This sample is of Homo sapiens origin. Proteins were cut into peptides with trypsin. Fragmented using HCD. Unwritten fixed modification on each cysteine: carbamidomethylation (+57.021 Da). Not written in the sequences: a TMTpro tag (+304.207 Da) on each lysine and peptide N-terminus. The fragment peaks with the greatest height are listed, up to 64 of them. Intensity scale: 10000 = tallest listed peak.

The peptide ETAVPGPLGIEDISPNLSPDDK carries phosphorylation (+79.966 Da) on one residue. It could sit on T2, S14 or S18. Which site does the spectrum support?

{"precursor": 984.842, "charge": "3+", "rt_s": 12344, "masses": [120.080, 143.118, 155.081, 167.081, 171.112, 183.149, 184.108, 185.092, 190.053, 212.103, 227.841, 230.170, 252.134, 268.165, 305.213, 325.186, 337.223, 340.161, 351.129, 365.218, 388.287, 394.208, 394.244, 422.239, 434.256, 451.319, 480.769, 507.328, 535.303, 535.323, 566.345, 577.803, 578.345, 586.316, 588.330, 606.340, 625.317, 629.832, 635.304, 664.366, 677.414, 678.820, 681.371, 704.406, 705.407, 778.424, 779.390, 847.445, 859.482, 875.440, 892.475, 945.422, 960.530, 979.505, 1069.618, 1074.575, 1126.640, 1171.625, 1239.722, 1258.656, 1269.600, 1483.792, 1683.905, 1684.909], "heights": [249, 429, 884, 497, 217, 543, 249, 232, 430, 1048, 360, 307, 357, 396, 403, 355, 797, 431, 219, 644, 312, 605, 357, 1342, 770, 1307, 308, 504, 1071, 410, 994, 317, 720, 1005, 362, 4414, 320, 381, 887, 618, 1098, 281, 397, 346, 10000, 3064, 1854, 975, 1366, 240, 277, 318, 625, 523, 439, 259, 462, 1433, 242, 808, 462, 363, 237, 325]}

The peptide is ETAVPGPLGIEDISPNLS[Phospho]PDDK; the site is S18. S18 accounts for y8++ at 635.304, y5 at 945.422 and y8 at 1269.600, which S14 cannot do. Ion evidence (b3 at 606.340, b4 at 705.407 and b6 at 859.482) fits S18, not T2.

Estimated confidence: 0.99
Fragment assignments: [(451.319, "y1"), (566.345, "y2"), (681.371, "y3"), (778.424, "y4"), (945.422, "y5"), (1269.600, "y8"), (635.304, "y8++"), (678.820, "y9++"), (434.256, "b1"), (535.303, "b2"), (606.340, "b3"), (705.407, "b4"), (859.482, "b6"), (1069.618, "b8"), (1126.640, "b9"), (1239.722, "b10"), (1483.792, "b12"), (1683.905, "b14"), (847.445, "y5-H3PO4"), (960.530, "y6-H3PO4"), (480.769, "y6-H3PO4++"), (1074.575, "y7-H3PO4"), (1171.625, "y8-H3PO4"), (586.316, "y8-H3PO4++"), (1258.656, "y9-H3PO4"), (629.832, "y9-H3PO4++"), (588.330, "b3-H2O"), (578.345, "a3"), (677.414, "a4"), (143.118, "internal AV-CO"), (155.081, "internal PG"), (167.081, "internal SP-H2O"), (171.112, "internal AV"), (184.108, "internal PN-CO"), (185.092, "internal SP"), (212.103, "internal PN"), (252.134, "internal PGP"), (268.165, "internal AVP"), (325.186, "internal PNL"), (365.218, "internal PGPL"), (422.239, "internal PGPLG"), (535.323, "internal PGPLGI"), (625.317, "internal PLGIED"), (305.213, "whole tag"), (1684.909, "b14 13C")]